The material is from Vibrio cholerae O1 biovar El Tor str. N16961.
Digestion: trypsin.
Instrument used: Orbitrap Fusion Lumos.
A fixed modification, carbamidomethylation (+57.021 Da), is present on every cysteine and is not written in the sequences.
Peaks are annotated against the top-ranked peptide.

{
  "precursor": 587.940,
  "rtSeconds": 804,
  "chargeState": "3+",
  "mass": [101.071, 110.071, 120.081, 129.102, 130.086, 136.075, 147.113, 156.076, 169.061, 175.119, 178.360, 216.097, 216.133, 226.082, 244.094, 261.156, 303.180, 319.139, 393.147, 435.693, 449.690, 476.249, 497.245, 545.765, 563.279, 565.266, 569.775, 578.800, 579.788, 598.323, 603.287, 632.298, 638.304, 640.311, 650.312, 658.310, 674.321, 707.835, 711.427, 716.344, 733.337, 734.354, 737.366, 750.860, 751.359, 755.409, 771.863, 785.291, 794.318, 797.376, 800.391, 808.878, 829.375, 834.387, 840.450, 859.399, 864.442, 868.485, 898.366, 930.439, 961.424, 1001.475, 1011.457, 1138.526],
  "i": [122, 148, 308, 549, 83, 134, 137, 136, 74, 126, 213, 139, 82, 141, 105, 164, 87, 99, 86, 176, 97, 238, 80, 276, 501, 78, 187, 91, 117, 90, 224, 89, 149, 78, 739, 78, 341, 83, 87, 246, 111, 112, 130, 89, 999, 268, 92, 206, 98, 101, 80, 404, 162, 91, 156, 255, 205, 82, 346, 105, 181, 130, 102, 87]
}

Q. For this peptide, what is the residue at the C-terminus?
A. K (lysine).

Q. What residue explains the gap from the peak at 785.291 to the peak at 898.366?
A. Spacing 113.075 -> leucine or isoleucine (L/I), residue mass 113.084.

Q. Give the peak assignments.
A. y1 = 147.113 | y2 = 261.156 | y5 = 476.249 | y6 = 563.279 | y7 = 650.312 | y8 = 751.359 | y9 = 864.442 | b2 = 244.094 | b6 = 785.291 | b6(2+) = 393.147 | b7 = 898.366 | b7(2+) = 449.690 | b8 = 1011.457 | y1-H2O = 129.102 | y1-NH3 = 130.086 | y7-H2O = 632.298 | y14-H2O(2+) = 750.860 | b2-H2O = 226.082 | a2 = 216.097 | immonium Q = 101.071 | immonium H = 110.071

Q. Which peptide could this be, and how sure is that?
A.
* NEQM[Oxidation]HELLTSSGSANK (99%)